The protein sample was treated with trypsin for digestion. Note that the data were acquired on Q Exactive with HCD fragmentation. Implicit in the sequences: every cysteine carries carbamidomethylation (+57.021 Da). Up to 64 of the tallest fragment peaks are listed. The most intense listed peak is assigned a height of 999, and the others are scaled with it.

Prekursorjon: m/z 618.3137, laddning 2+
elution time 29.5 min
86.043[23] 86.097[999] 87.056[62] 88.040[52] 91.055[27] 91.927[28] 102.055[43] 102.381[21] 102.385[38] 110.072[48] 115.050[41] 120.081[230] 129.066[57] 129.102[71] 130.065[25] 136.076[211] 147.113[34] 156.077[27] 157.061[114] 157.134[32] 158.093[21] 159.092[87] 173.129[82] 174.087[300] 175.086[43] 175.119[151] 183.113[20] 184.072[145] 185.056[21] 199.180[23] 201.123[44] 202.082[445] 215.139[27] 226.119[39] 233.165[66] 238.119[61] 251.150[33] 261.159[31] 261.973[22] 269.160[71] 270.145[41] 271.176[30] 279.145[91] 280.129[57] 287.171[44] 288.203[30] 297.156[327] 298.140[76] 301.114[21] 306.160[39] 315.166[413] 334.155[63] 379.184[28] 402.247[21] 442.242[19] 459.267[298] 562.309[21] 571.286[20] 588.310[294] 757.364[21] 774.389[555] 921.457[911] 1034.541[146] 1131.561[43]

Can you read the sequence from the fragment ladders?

Precursor m/z 618.3137 at 2+ works out to 1234.613 Da neutral mass.

y fragments, read from the C-terminus, starting with one water and one proton (19.018):
y1 175.119: +156.101 = R
y2 288.203: +113.084 = L/I
y3 402.247: +114.044 = N
y4 459.267: +57.020 = G
y5 588.310: +129.043 = E
y6 774.389: +186.079 = W
y7 921.457: +147.068 = F
y8 1034.541: +113.084 = L/I
Spacing between the final y ion and MH+: 201.08 = a mass that would fit N + S

From a start of one proton (1.007), the b ions read from the N-terminal end:
b2 202.082: +201.075 = a mass that would fit N + S
b3 315.166: +113.084 = L/I

Combined: {201.075}LFWEGNLR. These steps give only the mass of each gap. Read L as L or I.

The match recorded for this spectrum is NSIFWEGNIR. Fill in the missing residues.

The gap of 201.075 is NS, calculated 201.075.
Peptide mass: 1234.609 Da (calculated).

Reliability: 0.99
Interpreted peaks:
ion	m/z
imm(L/I)	86.10
a1	87.06
imm(E)	102.06
imm(F)	120.08
y1-NH3	158.09
imm(W)	159.09
internal SI-CO	173.13
a2	174.09
y1	175.12
internal SI-H2O	183.11
b2-H2O	184.07
b2-NH3	185.06
internal SI	201.12
b2	202.08
internal IF-CO	233.17
internal IF	261.16
y2-NH3	271.18
a3	287.17
y2	288.20
b3-H2O	297.16
b3-NH3	298.14
internal EGN	301.11
internal FW-CO	306.16
b3	315.17
internal FW	334.16
y6-NH3++	379.18
y3	402.25
y4-NH3	442.24
y4	459.27
y5-NH3	571.29
y5	588.31
y6-NH3	757.36
y6	774.39
y7	921.46
y8	1034.54